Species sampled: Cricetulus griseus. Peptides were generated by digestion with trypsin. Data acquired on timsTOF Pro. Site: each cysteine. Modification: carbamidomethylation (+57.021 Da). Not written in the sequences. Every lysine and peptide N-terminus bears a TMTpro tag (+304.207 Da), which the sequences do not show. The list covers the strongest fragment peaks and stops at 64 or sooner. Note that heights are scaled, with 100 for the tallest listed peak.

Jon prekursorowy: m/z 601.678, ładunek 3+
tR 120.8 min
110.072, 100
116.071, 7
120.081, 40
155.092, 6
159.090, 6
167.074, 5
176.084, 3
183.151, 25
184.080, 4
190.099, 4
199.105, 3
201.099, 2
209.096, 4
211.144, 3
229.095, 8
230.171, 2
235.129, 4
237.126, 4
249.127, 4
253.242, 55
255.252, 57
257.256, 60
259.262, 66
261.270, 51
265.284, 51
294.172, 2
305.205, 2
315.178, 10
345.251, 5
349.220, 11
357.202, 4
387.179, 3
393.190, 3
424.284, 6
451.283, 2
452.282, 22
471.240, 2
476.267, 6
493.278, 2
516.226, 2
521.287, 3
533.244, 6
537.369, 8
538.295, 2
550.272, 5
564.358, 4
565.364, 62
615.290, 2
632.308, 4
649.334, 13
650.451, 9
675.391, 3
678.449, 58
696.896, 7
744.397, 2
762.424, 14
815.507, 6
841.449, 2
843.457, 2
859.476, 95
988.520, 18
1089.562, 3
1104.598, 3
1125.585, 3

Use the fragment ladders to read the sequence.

The precursor has m/z 601.678 and charge 3+, which gives a neutral mass of 1802.012 Da.

In the y series, reading runs from the C-terminus and begins at water plus a proton (19.018):
y(n) 550.272: +531.254 = a gap, not read here
y(n) 649.334: +99.062 = V
y(n) 762.424: +113.090 = L/I
y(n) 859.476: +97.052 = P
y(n) 988.520: +129.044 = E
y(n) 1125.585: +137.065 = H
The gap from the last y ion to the whole peptide (MH+) is 677.43, which corresponds to a gap, not read here

Start at 1.007 (a proton) and follow the b series from the N-terminus:
b1 452.282: +451.275 = F with the terminal +304.21
b2 565.364: +113.082 = L/I
b3 678.449: +113.085 = L/I
b4 815.507: +137.058 = H

The steps fix FLLHEPLV(531.254 Da), where a mass stands for residues that they leave open. L stands for leucine or isoleucine, which have the same mass.

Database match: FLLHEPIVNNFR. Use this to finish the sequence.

NNFR weighs 531.255, for the gap of 531.254.
Whole peptide: calculated 1802.016 Da, measured 1802.012.

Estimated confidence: 0.99
Explained peaks: H immonium at 110.072 | F immonium at 120.081 | internal-PI at 211.144 | a1 at 424.284 | b1 at 452.282 | internal-LLHE at 493.278 | y4-NH3 at 533.244 | a2 at 537.369 | internal-PIVNN at 538.295 | y4 at 550.272 | b2 at 565.364 | y5-NH3 at 632.308 | y5 at 649.334 | a3 at 650.451 | b9-H2O^2+ at 675.391 | b3 at 678.449 | y6 at 762.424 | b4 at 815.507 | y7 at 859.476 | y8 at 988.520 | y9 at 1125.585